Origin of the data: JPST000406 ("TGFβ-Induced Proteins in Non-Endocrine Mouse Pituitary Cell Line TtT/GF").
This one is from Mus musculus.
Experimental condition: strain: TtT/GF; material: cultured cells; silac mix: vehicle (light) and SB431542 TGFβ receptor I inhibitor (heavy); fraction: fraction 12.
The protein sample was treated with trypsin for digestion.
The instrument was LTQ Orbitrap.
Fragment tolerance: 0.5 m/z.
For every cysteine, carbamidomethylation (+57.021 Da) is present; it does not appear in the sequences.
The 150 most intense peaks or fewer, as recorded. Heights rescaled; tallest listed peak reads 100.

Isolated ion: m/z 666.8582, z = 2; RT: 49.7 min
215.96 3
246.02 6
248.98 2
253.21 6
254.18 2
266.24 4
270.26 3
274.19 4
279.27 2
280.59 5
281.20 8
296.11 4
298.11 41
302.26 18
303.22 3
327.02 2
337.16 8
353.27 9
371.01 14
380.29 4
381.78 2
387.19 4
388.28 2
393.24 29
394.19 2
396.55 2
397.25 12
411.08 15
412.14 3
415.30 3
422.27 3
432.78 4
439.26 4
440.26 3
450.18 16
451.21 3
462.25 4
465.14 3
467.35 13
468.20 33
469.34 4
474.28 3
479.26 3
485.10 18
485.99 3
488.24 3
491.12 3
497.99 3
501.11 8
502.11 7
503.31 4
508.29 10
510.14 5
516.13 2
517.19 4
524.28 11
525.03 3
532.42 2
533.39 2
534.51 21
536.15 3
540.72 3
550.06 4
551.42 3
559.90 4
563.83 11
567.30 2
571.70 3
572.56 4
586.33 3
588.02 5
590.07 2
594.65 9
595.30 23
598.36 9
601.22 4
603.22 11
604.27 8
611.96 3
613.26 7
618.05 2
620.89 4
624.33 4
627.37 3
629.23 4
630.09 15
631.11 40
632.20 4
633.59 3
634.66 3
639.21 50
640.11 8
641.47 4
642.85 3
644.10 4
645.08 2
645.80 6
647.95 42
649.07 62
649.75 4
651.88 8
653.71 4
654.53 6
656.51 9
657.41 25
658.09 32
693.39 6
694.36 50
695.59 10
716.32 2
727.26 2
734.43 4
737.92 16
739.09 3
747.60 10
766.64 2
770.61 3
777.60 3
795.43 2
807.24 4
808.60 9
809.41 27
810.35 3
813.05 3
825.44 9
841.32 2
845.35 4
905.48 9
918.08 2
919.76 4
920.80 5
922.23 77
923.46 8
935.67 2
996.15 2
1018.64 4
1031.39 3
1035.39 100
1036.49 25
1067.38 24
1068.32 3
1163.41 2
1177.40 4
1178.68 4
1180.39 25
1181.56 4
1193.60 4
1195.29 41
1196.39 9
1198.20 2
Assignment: HCILDVSGNAIK[Label:13C(6)]
Assignment confidence: 99%
Modified residues: a heavy SILAC label on K12
Chemical formula: C50[13C]6H95N17O18S
Calculated mass: 1331.6963 Da
Mass error: +4.2 ppm
Explained intensity: 46%
Cleavages seen: 10 of 11
Stretches of unproven order: G8-N9
Ions assigned:
* 266.24 = y2
* 337.16 = y3
* 508.29 = y5
* 595.30 = y6
* 694.36 = y7
* 809.41 = y8
* 922.23 = y9
* 1035.39 = y10
* 1195.29 = y11
* 598.36 = y11 2+
* 411.08 = b3
* 524.28 = b4
* 639.21 = b5
* 825.44 = b7
* 1067.38 = b10
* 1180.39 = b11
* 905.48 = y9-NH3
* 393.24 = b3-H2O
* 807.24 = b7-H2O
* 1163.41 = b11-NH3
* 298.11 = b2 or y6 2+
* 658.09 = precursor-H2O 2+
* 394.19 = b3-H2O isotope
* 412.14 = b3 isotope
* 640.11 = b5 isotope
* 810.35 = y8 isotope
* 1036.49 = y10 isotope
* 1068.32 = b10 isotope
* 1181.56 = b11 isotope
* 1196.39 = y11 isotope